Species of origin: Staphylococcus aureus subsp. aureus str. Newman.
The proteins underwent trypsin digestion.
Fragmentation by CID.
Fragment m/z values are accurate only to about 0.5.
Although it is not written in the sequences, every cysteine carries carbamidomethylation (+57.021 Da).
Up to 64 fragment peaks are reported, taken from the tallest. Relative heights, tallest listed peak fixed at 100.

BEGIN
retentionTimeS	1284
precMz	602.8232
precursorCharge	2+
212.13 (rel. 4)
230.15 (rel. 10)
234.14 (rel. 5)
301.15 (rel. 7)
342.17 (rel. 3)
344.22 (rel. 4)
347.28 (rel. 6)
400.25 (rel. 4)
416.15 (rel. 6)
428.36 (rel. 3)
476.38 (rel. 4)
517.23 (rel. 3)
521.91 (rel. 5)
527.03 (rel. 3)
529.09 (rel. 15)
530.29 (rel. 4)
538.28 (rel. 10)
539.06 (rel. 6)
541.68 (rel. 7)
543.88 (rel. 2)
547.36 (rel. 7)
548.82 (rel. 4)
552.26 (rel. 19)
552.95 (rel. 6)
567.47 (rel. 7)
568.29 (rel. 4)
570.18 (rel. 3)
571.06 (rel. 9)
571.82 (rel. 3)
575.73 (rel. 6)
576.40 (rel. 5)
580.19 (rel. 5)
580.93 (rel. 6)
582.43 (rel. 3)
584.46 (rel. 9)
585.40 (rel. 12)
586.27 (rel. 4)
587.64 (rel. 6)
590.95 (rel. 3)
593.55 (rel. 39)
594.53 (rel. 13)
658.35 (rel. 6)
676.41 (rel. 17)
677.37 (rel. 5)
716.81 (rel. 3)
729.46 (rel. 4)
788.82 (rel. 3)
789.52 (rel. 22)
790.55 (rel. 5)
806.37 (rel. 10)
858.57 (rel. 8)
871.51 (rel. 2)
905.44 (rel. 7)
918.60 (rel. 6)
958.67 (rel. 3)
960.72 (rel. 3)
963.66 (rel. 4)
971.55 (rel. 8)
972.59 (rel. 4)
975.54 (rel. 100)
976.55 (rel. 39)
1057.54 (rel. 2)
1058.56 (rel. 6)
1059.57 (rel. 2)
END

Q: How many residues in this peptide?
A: The peptide is 11 residues long.

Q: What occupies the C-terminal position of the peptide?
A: K = lysine.

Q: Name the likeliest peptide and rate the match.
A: TKGEIEAEISK (99%)

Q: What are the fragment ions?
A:
mz,ion
234.14,y2+
347.28,y3+
476.38,y4+
547.36,y5+
676.41,y6+
789.52,y7+
918.60,y8+
975.54,y9+
552.26,y10++
230.15,b2+
729.46,b7+
858.57,b8+
971.55,b9+
1058.56,b10+
212.13,b2-H2O+
593.55,parent-H2O++
677.37,y6+ M+1
790.55,y7+ M+1
972.59,b9+ M+1
976.55,y9+ M+1
1059.57,b10+ M+1

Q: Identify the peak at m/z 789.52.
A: m/z 789.52, ion y7+, the last 7 residues (IEAEISK), charge 1+.

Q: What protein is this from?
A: Uncharacterized protein (NWMN_0420, A0A0H3K719), residues 4 to 14.

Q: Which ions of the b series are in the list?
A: b2, b7, b8, b9 and b10.